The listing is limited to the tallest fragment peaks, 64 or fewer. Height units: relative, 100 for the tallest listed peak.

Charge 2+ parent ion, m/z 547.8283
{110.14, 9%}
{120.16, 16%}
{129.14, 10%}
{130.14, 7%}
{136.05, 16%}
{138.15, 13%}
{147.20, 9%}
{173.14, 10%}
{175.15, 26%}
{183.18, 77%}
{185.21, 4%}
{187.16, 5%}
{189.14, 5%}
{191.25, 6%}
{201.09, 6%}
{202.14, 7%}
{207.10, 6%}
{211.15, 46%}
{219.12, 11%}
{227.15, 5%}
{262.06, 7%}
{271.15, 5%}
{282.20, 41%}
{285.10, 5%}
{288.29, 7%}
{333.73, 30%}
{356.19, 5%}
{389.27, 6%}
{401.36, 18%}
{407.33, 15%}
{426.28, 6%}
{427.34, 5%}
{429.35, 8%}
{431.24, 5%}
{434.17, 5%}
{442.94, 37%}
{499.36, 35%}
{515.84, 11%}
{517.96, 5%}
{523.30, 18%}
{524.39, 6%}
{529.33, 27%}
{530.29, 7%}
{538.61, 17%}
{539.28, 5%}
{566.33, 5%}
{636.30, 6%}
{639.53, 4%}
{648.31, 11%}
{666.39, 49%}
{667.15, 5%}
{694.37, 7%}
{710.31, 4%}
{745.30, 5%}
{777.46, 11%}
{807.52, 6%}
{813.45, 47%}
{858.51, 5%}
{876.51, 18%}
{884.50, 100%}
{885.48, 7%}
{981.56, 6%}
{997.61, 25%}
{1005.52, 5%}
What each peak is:
175.15 y1
288.29 y2
401.36 y3
529.33 y4
666.39 y5
333.73 y5^2
813.45 y6
407.33 y6^2
884.50 y7
442.94 y7^2
997.61 y8
499.36 y8^2
211.15 b2
282.20 b3
429.35 b4
566.33 b5
694.37 b6
807.52 b7
271.15 y2-17
183.18 a2
538.61 precursor-18^2
110.14 imm. H
120.16 imm. F
530.29 y4 isotope
885.48 y7 isotope
Proposed sequence: PLAFHQLIR 99%
Modified residues: none | Monoisotopic mass: 1093.6396 Da | Precursor mass error: +2.2 ppm | Explained intensity: 70% | Bond coverage: 8 of 8 | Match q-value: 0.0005 | Neutral mass: 1093.642 Da

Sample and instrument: The specimen is from Salmonella phage SPN3US. Conditions of this sample: material: cells; medium: M9CA medium with glucose. Digestion: trypsin. Spectra from Orbitrap Fusion Lumos. Fragment m/z values are accurate only to about 0.5.